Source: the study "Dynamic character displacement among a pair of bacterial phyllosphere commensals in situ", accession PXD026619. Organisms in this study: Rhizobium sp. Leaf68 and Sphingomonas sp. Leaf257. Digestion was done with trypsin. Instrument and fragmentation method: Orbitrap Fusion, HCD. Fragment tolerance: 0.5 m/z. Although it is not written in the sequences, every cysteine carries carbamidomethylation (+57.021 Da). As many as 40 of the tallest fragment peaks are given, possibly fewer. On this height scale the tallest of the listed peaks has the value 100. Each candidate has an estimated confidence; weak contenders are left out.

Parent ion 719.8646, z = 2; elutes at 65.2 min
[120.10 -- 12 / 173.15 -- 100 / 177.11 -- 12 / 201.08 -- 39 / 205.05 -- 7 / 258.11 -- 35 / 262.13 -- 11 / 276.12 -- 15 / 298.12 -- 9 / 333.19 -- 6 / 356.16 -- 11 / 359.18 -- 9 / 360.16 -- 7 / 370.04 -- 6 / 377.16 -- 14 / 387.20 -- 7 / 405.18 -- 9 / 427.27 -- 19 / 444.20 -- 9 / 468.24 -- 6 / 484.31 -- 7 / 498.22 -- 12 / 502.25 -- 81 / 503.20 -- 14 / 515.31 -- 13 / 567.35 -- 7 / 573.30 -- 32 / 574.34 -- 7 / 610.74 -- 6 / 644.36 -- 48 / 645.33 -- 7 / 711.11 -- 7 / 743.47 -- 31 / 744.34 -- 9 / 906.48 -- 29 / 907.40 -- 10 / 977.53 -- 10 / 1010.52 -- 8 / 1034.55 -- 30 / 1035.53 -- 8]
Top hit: SIGFGAYVAAPEEK
Confidence: 0.99
Monoisotopic mass: 1437.7140 Da
Precursor mass error: +0.5 ppm
Cleavages seen: 9 of 13
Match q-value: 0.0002
Measured neutral mass: 1437.715 Da
Order not fixed by the main ion series: S1-I2, F4-G5, P11-E12, E13-K14
Explained peaks: Imm-F (120.10) | a_2 (173.15) | b_2 (201.08) | b_3 (258.11) | y_2 (276.12) | a_4 (377.16) | y_3 or b_4 (405.18) | b_5-18 (444.20) | y_4-18 (484.31) | y_4 (502.25) | y_4 M+1 (503.20) | b_6-18 (515.31) | y_5 (573.30) | y_5 M+1 (574.34) | y_12-18^2 (610.74) | y_6 (644.36) | y_6 M+1 (645.33) | prec-18^2 (711.11) | y_7 (743.47) | y_7 M+1 (744.34) | y_8 (906.48) | y_8 M+1 (907.40) | y_9 (977.53) | y_10 or b_11 (1034.55)